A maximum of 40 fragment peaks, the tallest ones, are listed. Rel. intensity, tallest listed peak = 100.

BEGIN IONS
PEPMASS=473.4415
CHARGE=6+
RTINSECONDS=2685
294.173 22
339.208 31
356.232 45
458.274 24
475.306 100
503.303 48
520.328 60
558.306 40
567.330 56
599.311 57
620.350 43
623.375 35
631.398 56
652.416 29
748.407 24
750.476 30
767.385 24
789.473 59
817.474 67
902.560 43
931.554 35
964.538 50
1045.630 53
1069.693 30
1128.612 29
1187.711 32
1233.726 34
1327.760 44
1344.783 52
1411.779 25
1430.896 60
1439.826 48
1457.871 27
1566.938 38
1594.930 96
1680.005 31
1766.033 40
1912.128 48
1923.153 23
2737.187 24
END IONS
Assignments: 294.173 y2 | 339.208 b3-NH3 | 356.232 b3 | 475.306 a4 | 503.303 b4 | 567.330 int(PGRQK) | 599.311 y5 | 631.398 b5 | 767.385 y6-H2O | 1128.612 y9 | 1327.760 b11-NH3 | 1344.783 b11 | 1457.871 b12 | 1566.938 a13 | 1594.930 b13 | 1923.153 b16
Proposed sequence: RAKFKFPGRQKIHISKKWGFTKF
Estimated confidence: 0.90
Monoisotopic mass: 2834.6337 Da
Share of listed intensity explained: 44%
Backbone bonds with an ion: 10 of 22
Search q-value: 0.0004
Stretches of unproven order: R1-K3, F6-K11, S15-K16, K17-W18, G19-T21, K22-F23

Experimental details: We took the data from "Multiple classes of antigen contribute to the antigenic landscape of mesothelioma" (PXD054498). Material from Homo sapiens was analysed. Experimental condition: material: pleural effusion cells; clinical group: epithelioid malignant pleural mesothelioma; extract: HLA class I peptides (W6/32 immunoprecipitation). The peptides were measured without protease digestion. Data acquired on Bruker Daltonics timsTOF series.